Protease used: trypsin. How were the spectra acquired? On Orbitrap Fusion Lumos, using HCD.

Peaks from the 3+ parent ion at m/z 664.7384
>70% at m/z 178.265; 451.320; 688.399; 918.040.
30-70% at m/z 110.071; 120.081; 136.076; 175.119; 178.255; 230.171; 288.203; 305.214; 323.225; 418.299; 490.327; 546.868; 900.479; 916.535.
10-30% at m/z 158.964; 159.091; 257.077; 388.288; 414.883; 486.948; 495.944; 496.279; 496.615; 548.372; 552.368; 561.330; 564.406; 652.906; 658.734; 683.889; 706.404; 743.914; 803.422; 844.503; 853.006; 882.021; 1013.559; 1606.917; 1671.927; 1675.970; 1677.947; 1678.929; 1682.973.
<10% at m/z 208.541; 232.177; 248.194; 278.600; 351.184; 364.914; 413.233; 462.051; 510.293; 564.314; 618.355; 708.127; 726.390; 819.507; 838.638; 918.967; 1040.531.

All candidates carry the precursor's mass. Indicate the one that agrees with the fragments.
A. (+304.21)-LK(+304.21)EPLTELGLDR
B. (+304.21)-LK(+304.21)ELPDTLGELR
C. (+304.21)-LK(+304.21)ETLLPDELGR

Candidate B. Series b and y, matched ions: 5 for A, 11 for B and 4 for C.

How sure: 0.99
Fragment matches:
- y1 +R, 175.12
- y2 +L, 288.20
- y6, 688.40
- y7 +D, 803.42
- y8 +P, 900.48
- y9 +L, 1013.56
- b1 +(+304.21)-L, 418.30
- b3(2+) +K(+304.21)E, 490.33
- b4(2+) +L, 546.87
- b6(2+) +PD, 652.91
- b10(2+), 853.01
- prec-H2O(3+), 658.73
- whole tag, 305.21